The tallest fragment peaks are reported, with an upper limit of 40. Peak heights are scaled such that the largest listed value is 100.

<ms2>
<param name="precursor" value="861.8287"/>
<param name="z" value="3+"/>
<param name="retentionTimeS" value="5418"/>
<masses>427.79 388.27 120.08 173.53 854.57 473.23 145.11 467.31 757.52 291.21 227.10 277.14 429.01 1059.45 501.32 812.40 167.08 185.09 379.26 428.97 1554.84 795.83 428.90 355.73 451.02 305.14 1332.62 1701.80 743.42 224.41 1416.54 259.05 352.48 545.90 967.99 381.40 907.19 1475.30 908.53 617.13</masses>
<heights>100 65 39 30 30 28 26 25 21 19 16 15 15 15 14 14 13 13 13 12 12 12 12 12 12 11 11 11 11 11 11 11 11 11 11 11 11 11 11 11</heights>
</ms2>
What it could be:
  (+144.10)-C(+57.02)PAPELLGGPSVFLFPPK(+144.10)PK(+144.10) (confidence 90%)
PTMs: an iTRAQ 4-plex tag on the N-terminus, carbamidomethylation on C1, an iTRAQ 4-plex tag on K18 and an iTRAQ 4-plex tag on K20
Error: -0.7 ppm
Explained intensity: 62%
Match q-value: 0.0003
Measured neutral mass: 2582.464 Da
Order taken from the database: P2-A3, P4-L6, L7-L14, P17-K18
Assigned peaks: [(291.21, "y1"), (388.27, "y2"), (757.52, "y4"), (379.26, "y4++"), (854.57, "y5"), (427.79, "y5++"), (501.32, "y6++"), (305.14, "b1"), (473.23, "b3"), (812.40, "b6"), (277.14, "a1"), (167.08, "internal PS-H2O"), (185.09, "internal PS"), (227.10, "internal PE"), (467.31, "internal PPK(+144.10)"), (120.08, "immonium F"), (145.11, "cleaved tag")]

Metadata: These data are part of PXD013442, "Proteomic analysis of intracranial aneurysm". Derived from Homo sapiens. Conditions of this sample: material: brain vessel tissue; groups in itraq mix: control and three intracranial aneurysm subgroups (pooled). Protease used: trypsin. How were the spectra acquired? On LTQ Orbitrap, using HCD.